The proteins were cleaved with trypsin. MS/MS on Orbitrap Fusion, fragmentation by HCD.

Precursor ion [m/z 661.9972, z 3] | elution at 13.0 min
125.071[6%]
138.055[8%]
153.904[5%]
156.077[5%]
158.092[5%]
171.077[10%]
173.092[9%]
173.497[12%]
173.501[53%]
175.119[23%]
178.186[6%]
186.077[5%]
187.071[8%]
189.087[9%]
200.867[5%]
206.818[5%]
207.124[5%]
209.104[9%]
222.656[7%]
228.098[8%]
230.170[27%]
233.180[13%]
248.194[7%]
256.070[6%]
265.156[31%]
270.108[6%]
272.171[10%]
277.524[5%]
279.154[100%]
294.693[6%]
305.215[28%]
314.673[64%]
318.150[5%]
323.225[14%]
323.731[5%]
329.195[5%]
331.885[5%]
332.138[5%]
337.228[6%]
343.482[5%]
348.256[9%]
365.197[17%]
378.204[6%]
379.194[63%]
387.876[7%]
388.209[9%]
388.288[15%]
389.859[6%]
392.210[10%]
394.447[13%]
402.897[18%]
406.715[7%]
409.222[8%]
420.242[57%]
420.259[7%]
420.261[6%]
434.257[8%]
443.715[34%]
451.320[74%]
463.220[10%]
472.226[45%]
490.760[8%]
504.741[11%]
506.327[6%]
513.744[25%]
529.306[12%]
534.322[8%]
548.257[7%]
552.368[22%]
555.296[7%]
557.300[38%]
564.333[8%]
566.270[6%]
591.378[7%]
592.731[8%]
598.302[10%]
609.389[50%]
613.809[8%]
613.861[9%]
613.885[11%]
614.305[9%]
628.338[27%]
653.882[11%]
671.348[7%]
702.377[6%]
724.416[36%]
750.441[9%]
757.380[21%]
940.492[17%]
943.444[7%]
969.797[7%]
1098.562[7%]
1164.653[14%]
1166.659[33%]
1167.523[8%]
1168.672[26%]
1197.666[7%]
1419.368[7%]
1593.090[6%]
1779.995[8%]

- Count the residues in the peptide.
  Its length is 13 residues.

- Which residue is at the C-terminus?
  Residue: lysine (K).

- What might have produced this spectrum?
  [+304.2071]-DHAEEGTSEDGTK[+304.2071]
Probability: 99%

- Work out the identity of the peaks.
  279.154	b2²⁺
451.320	y1
314.673	b3²⁺
379.194	b4²⁺
420.242	b1
609.389	y3
472.226	b6²⁺
557.300	b2
724.416	y4
443.715	b5²⁺
305.215	cleaved tag
628.338	b3
513.744	b7-H2O²⁺
552.368	y2
757.380	b4
940.492	y6
529.306	a2
171.077	TS-H2O internal
463.220	b6-H2O²⁺
614.305	y9²⁺
189.087	TS internal
209.104	HA internal
187.071	EG internal
591.378	y3-H2O
943.444	b6
1098.562	y8
566.270	b8²⁺